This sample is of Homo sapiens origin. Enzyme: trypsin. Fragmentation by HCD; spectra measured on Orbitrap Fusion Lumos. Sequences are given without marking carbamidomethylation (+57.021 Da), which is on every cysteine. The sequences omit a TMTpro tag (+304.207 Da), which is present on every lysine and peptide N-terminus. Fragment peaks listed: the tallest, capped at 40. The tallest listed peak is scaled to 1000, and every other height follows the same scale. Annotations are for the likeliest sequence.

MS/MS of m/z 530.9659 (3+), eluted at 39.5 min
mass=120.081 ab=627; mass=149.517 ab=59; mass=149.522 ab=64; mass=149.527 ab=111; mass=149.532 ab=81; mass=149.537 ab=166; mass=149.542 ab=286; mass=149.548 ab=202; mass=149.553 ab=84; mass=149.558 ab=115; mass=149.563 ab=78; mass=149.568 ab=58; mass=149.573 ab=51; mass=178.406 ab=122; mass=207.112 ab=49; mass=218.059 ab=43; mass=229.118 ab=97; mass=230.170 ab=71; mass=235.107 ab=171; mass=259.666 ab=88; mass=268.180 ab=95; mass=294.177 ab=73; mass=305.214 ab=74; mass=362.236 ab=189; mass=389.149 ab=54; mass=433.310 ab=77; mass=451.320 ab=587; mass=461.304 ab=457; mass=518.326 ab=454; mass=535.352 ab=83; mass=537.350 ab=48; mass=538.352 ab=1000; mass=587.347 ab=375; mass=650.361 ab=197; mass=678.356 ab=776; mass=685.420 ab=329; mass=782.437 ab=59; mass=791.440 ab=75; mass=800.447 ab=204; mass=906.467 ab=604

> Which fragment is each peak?
538.35: y2, 678.36: b4, 120.08: Imm-F, 906.47: b6, 451.32: y1, 461.30: b2, 518.33: b3, 685.42: y3, 800.45: y4, 650.36: a4, 362.24: b1, 235.11: int. FS, 229.12: int. LD, 433.31: a2, 791.44: b5, 305.21: intact tag, 782.44: y4-H2O, 389.15: int. CLD, 207.11: int. FS-CO, 218.06: int. GC

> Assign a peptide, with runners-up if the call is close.
GVGCLDFSK [99%]

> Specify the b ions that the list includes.
b1, b2, b3, b4, b5 and b6.

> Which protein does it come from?
Echinoderm microtubule-associated protein-like 4 (EML4, Q9HC35), residues 365 to 373.

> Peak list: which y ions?
y1, y2, y3 and y4.

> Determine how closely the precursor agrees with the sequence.
Referenced to the computed m/z of 530.9650, the error is +1.6 ppm.